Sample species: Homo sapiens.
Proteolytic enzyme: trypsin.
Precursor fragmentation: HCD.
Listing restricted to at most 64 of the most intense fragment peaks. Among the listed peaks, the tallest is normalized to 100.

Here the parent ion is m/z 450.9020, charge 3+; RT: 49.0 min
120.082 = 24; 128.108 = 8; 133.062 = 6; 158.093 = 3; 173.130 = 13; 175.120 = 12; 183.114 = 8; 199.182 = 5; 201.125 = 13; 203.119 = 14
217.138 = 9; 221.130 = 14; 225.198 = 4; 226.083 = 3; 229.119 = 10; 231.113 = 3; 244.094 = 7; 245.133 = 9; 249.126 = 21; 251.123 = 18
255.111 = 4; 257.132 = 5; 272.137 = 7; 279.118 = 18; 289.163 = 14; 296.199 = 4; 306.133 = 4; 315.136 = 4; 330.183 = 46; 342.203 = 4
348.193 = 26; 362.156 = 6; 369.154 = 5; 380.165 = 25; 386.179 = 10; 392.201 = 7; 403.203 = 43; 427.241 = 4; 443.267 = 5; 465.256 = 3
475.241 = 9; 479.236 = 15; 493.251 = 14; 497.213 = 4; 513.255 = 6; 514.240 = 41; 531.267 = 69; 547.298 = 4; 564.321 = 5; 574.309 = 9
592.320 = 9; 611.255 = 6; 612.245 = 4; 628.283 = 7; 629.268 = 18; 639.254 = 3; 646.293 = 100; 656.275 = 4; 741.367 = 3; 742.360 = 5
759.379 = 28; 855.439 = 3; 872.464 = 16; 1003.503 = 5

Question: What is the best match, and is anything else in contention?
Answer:
  VTFMLLDQNNR, probability 0.99

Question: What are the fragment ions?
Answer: 120.082 (immonium F) | 158.093 (y_1-NH3) | 173.130 (a_2) | 175.120 (y_1) | 183.114 (b_2-H2O) | 201.125 (b_2) | 217.138 (internal ML-CO) | 221.130 (internal TF-CO) | 229.119 (internal LD) | 231.113 (internal TF-H2O) | 244.094 (internal DQ) | 245.133 (internal ML) | 249.126 (internal TF) | 251.123 (internal FM-CO) | 272.137 (y_2-NH3) | 279.118 (internal FM) | 289.163 (y_2) | 315.136 (y_5-NH3++) | 330.183 (b_3-H2O) | 342.203 (internal LLD) | 348.193 (b_3) | 362.156 (internal TFM-H2O) | 380.165 (internal TFM) | 386.179 (y_3-NH3) | 392.201 (internal FML) | 403.203 (y_3) | 479.236 (b_4) | 493.251 (y_8-H2O++) | 513.255 (y_4-H2O) | 514.240 (y_4-NH3) | 531.267 (y_4) | 564.321 (a_5) | 574.309 (b_5-H2O) | 592.320 (b_5) | 628.283 (y_5-H2O) | 629.268 (y_5-NH3) | 646.293 (y_5) | 741.367 (y_6-H2O) | 759.379 (y_6) | 855.439 (y_7-NH3) | 872.464 (y_7) | 1003.503 (y_8)

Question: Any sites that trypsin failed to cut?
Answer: Count: 0.